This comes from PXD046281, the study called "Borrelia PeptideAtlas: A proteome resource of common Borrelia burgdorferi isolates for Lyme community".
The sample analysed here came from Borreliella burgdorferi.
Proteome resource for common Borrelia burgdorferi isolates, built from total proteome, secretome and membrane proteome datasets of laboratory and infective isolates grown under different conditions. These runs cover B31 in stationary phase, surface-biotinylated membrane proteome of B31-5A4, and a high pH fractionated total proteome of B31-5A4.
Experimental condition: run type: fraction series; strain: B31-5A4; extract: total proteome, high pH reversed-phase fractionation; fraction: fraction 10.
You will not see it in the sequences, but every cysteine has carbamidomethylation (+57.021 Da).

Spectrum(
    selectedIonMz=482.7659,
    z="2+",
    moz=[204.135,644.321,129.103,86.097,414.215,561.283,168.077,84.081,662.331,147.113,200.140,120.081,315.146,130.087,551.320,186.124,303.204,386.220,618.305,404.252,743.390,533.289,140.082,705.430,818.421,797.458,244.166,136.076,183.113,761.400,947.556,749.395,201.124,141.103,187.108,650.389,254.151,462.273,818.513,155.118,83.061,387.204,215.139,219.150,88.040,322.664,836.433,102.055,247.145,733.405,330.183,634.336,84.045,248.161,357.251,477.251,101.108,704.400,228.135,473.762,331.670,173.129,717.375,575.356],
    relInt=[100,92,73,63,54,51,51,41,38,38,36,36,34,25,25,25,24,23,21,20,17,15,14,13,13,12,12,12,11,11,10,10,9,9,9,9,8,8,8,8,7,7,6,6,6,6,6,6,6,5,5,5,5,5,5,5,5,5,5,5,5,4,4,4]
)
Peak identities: y_1 +K 147.113; y_2 +G 204.135; y_7 836.433; b_2 +KA 200.140; b_3 +W 386.220; b_6 +N[Deamidated]FI 761.400; b_7 +G 818.421; y_1-H2O 129.103; y_1-NH3 130.087; y_2-H2O 186.124; y_2-NH3 187.108; b_2-NH3 183.113; b_6-H2O 743.390; a_1 101.108; a_6 733.405; p-H2O²⁺ 473.762; Imm-K-NH3 84.081; Imm-L/I 86.097; Imm-F 120.081
Match: KAWN[Deamidated]FIGK (prob. 0.99)
PTMs: deamidation on N4
Molecular formula: C47H69N11O11
Monoisotopic mass: 963.5178 Da
Explained intensity: 45%
Measured neutral mass: 963.517 Da